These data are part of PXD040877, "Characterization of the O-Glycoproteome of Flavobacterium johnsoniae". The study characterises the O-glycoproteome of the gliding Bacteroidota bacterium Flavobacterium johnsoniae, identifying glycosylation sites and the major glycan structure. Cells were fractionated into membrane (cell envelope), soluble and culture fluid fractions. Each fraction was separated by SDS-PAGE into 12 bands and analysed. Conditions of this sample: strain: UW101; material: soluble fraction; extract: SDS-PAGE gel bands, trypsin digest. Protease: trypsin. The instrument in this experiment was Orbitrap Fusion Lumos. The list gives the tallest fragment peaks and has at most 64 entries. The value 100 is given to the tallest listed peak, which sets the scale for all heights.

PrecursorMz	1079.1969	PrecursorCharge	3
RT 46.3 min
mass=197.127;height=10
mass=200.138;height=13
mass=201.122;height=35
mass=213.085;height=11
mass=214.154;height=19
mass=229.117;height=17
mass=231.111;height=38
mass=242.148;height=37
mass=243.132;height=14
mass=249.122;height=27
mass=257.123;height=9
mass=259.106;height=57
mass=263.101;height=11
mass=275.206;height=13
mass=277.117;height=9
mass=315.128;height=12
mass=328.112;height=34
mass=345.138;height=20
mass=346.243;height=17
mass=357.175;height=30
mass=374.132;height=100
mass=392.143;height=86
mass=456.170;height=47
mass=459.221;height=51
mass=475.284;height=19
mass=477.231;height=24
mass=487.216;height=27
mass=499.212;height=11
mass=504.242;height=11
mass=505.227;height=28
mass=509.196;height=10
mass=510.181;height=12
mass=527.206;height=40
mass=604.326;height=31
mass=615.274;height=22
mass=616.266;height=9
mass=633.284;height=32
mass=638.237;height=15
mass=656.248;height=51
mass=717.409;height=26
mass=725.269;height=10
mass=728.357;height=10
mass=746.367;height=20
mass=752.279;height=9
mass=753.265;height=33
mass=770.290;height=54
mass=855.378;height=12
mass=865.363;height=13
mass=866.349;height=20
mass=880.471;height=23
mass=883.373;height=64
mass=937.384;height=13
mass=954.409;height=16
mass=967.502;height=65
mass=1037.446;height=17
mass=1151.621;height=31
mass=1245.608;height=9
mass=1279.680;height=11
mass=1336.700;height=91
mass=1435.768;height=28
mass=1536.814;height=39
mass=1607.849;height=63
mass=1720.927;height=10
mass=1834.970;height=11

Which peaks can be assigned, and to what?
y2 +KK 275.206
y3 +A 346.243
y4 +E 475.284
y5 +E 604.326
y6 +I 717.409
y7 +Y 880.471
y8 +S 967.502
y10 +AI 1151.621
y11 +Q 1279.680
y12 +G 1336.700
y13 +V 1435.768
y14 +T 1536.814
y15 +A 1607.849
y16 +I 1720.927
y17 +N 1834.970
y23++ 1245.608
b2 +EF 277.117
b3 +D 392.143
b4 +I 505.227
b5 +Q 633.284
b6 +I 746.367
b2-H2O 259.106
b3-H2O 374.132
b4-H2O 487.216
b5-H2O 615.274
b6-H2O 728.357
a2 249.122
a4 477.231
int. AK 200.138
int. TV 201.122
int. PD 213.085
int. IQ-CO 214.154
int. DI 229.117
int. IQ 242.148
int. IE 243.132
int. GQA 257.123
int. FD 263.101
int. DQA 315.128
int. PDD 328.112
int. DIQ 357.175
int. PDDQ 456.170
int. FDIQ 504.242
int. PDDQA 527.206
int. PDDQAE 656.248

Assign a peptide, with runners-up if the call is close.
  EFDIQIPDDQAENIATVGQAISYIEEAKK, probability 0.99

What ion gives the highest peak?
The ion at m/z 374.132 is b3-H2O, corresponding to the first 3 residues (EFD), charge 1+ after loss of water.

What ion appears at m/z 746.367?
m/z 746.367 is labelled b6, which refers to the first 6 residues (EFDIQI), charge 1+.

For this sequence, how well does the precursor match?
The theoretical value, m/z 1079.2050, yields a relative error of -7.5 ppm.

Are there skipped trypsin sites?
1, after K28.